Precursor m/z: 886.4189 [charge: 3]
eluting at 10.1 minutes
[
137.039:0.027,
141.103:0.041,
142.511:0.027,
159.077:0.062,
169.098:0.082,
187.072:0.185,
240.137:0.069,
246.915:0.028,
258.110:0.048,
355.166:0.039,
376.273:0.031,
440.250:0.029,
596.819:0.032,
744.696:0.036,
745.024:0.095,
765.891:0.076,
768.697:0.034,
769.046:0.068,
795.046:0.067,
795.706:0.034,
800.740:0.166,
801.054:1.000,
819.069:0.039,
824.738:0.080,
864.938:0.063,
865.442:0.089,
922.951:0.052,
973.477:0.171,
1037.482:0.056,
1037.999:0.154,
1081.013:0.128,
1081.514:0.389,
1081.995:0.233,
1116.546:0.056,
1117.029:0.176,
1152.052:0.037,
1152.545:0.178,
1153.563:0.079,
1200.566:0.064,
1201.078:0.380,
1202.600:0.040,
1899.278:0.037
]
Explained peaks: 440.250 -> y7^2 | 596.819 -> y11^2 | 864.938 -> y16^2 | 1037.482 -> y19^2 | 1081.013 -> y20^2 | 1116.546 -> y21^2 | 1152.052 -> y22^2 | 1200.566 -> y23^2 | 187.072 -> b2 | 258.110 -> b3 | 355.166 -> b4 | 159.077 -> a2 | 865.442 -> y16^2+i
Peptide call: DAAPAASETDAQAHEAGGQPREPQPR (strong)
Modified residues: none
Calculated monoisotopic mass: 2656.2226 Da
Bond coverage: 9 of 25
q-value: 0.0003
Source protein: PSP1 C-terminal domain-containing protein (C3Y92_16450, A0A4P6HPN9)
Location: 384-409

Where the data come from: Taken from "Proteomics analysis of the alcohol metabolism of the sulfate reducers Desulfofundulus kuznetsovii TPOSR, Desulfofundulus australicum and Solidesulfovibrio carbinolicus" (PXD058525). Recorded for this sample: material: cells; genotype: wild type; treatment: electron donor: ethanol; dose: 20 mM; medium: sulfate basal medium with cobalt and vitamin B12; time: mid-exponential phase. Proteins were cut into peptides with trypsin. Recorded with HCD fragmentation (instrument: Orbitrap Exploris 480).